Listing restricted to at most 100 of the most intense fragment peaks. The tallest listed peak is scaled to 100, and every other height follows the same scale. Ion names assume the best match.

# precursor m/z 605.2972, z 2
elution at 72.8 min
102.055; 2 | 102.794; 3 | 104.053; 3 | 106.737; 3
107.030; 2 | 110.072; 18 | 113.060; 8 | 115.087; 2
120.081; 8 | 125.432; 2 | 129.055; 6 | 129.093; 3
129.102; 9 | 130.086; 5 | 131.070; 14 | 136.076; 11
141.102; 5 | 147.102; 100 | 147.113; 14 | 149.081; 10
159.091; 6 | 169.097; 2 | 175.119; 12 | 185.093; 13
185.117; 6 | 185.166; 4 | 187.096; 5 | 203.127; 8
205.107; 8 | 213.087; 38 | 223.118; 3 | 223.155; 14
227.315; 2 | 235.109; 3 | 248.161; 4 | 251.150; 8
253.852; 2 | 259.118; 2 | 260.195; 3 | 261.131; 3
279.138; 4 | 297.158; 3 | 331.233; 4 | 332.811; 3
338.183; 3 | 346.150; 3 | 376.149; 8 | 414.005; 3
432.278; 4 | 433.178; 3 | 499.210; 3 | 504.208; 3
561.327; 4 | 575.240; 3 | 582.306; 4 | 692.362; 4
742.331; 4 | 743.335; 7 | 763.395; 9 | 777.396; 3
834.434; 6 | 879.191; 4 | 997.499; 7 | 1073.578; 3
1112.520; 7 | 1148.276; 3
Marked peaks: 147.11: y1 +K | 260.20: y2 +L | 331.23: y3 +A | 432.28: y4 +T | 561.33: y5 +E | 692.36: y6 +M | 763.40: y7 +A | 834.43: y8 +A | 997.50: y9 +Y | 1112.52: y10 +D | 213.09: b2 +PD | 376.15: b3 +Y | 129.10: y1-H2O | 130.09: y1-NH3 | 185.09: a2 | 102.06: immonium E | 104.05: immonium M | 136.08: immonium Y
Top hit: PDYAAMETALK [0.99]
Modified residues: none
Calculated monoisotopic mass: 1208.5747 Da
Precursor error: +4.2 ppm
Intensity explained: 32%
Protein: AAA+ ATPase domain-containing protein (CHLRE_02g107050v5, A0A2K3E2P7)
Residues: 1675-1685
Organism: Chlamydomonas reinhardtii
Residues the ladder does not order: none

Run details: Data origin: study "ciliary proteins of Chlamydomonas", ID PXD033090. organism=Chlamydomonas reinhardtii. Sample conditions: strain: 21gr (CC-1690, mt+); genotype: wild type; material: cilia. The digest was prepared with trypsin. Recorded with HCD fragmentation (instrument: Q Exactive HF).